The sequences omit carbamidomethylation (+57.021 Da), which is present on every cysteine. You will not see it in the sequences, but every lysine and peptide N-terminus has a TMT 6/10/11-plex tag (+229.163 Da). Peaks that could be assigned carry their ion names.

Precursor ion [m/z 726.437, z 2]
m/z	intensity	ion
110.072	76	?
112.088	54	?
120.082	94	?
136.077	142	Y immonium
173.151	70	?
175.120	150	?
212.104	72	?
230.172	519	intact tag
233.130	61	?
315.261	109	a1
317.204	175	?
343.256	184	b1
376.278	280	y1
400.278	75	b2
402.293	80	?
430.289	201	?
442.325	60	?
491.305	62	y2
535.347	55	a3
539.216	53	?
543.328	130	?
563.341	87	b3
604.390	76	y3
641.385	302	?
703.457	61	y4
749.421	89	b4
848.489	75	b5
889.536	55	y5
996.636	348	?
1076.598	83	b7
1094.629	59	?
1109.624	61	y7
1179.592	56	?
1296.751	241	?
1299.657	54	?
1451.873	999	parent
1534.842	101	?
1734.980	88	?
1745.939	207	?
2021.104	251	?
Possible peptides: {"LGYWVIDK": 0.99}
PTMs: only the fixed ones
Elemental formula: C65[13C]8H112N12[15N]2O16
Theoretical neutral mass: 1450.8590 Da
Share of listed intensity explained: 50%
Bond coverage: 7 of 7
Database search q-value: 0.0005
Observed mass: 1450.859 Da

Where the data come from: The sample was prepared from Cupriavidus necator H16. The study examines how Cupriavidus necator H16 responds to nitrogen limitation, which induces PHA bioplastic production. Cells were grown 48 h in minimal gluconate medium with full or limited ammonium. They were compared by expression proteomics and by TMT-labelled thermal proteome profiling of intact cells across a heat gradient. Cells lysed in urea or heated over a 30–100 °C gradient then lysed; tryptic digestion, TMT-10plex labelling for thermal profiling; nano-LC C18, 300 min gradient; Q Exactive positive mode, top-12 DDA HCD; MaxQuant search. The sample: strain: H16; material: cells. The enzyme used for digestion was trypsin. Instrument | Q Exactive. These are deconvoluted peaks, so an ion of higher charge, the precursor included, can appear at its 1+ m/z.